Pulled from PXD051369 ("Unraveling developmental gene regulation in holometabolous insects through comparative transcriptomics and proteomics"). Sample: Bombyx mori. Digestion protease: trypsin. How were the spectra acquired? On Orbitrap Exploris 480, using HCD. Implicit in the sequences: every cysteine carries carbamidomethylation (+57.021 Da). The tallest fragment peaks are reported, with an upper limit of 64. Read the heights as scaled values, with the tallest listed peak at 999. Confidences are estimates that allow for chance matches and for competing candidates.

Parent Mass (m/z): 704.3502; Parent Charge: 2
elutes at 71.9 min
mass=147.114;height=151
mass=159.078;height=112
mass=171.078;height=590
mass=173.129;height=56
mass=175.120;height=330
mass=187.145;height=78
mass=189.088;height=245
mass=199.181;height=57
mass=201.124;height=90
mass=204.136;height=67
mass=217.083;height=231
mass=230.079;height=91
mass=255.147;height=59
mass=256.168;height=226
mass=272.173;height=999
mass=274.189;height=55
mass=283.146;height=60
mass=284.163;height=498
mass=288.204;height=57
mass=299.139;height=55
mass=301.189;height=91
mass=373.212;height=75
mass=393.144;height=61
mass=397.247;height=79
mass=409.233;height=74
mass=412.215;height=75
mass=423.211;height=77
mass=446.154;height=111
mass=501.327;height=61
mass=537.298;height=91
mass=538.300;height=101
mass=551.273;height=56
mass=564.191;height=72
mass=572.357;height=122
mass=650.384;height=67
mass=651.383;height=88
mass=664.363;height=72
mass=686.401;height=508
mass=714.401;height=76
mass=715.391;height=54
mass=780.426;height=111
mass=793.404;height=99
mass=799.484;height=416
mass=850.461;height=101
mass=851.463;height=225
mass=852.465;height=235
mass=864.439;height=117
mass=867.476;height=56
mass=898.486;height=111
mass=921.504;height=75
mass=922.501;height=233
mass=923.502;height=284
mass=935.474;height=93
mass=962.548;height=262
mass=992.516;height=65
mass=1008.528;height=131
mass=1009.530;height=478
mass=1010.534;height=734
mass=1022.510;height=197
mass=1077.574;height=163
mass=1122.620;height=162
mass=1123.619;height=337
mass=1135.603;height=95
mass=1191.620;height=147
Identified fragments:
ion	m/z
y1	175.12
a2	189.09
b2	217.08
y2	274.19
internal NDY	393.14
b4	446.15
y5	572.36
y6	686.40
y7	799.48
y8	962.55
y9	1077.57
y10	1191.62
Best match: SENDYINANLVR
ID confidence: 99%
PTMs: none; Elemental formula: C59H94N18O22; Mass error: +4.9 ppm; Share of listed intensity explained: 24%; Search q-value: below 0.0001; Precursor neutral mass: 1406.686 Da